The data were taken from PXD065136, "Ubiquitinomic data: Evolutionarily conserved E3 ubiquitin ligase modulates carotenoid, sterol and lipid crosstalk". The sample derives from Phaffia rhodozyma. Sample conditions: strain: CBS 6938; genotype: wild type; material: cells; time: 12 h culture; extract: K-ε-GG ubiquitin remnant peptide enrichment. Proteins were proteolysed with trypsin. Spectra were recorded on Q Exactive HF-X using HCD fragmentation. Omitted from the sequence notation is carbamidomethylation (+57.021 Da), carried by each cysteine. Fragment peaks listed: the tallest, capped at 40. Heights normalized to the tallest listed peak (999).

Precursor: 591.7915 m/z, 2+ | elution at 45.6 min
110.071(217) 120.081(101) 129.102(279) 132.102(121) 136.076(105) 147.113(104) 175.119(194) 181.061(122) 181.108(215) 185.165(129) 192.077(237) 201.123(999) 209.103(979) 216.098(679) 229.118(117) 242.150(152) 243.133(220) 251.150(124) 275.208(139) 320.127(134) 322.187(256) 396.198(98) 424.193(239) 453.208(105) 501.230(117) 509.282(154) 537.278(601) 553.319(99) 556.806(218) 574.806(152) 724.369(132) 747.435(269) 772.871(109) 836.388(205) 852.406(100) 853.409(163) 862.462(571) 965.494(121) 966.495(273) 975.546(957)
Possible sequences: {"TNAHLPSDSQL": 0.99}
Chemical formula: C49H79N15O19; Theoretical neutral mass: 1181.5677 Da; Mass error: +0.7 ppm; Explained intensity: 30%; Cleavages seen: 5 of 10; From protein: Fatty acid synthase complex subunit beta (A0A0F7SU12); Taxon: Phaffia rhodozyma
Assignments: 132.10 -> y1, 216.10 -> b2, 424.19 -> b4, 537.28 -> b5, 836.39 -> b8, 242.15 -> y2-H2O, 243.13 -> y2-NH3, 453.21 -> b9-H2O++, 396.20 -> a4, 509.28 -> a5, 322.19 -> int. AHL, 110.07 -> immonium H